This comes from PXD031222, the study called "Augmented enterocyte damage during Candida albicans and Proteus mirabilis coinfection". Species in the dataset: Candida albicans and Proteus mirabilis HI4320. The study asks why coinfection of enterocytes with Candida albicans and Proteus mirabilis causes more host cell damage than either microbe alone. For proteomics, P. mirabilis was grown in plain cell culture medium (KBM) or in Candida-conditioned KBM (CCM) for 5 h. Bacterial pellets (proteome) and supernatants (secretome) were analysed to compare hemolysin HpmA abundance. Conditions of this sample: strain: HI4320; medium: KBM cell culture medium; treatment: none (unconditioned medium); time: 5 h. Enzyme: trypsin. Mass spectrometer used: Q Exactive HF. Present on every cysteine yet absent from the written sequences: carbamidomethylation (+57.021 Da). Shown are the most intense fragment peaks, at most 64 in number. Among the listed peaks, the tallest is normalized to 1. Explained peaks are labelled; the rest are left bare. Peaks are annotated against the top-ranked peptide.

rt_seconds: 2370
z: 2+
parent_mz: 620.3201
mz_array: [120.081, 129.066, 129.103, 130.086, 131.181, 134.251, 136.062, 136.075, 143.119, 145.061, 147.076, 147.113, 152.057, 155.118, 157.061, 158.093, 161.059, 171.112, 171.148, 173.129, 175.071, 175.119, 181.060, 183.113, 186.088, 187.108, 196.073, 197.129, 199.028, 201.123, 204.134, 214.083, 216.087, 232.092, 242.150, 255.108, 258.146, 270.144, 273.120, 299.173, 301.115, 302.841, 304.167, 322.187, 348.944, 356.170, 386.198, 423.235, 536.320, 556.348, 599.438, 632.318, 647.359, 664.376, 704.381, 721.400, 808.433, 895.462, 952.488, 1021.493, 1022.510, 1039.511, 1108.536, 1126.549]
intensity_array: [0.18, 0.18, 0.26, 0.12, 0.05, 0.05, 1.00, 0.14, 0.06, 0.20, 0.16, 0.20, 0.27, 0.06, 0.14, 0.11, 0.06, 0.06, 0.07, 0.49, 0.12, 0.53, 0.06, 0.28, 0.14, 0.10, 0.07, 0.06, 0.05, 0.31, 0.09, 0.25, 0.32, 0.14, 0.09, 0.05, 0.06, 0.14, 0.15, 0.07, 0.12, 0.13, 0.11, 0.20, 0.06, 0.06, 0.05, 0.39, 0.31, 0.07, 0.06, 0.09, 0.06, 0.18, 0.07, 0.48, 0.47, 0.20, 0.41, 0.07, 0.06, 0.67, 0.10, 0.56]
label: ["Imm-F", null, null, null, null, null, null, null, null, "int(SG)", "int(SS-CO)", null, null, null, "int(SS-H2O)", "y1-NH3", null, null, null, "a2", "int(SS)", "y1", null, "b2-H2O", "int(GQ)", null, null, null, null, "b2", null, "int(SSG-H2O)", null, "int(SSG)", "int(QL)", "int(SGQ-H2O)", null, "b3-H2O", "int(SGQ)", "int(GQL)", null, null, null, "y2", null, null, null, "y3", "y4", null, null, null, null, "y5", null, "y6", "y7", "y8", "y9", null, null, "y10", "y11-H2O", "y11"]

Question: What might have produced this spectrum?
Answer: ISSGSSGQLTFR, 0.99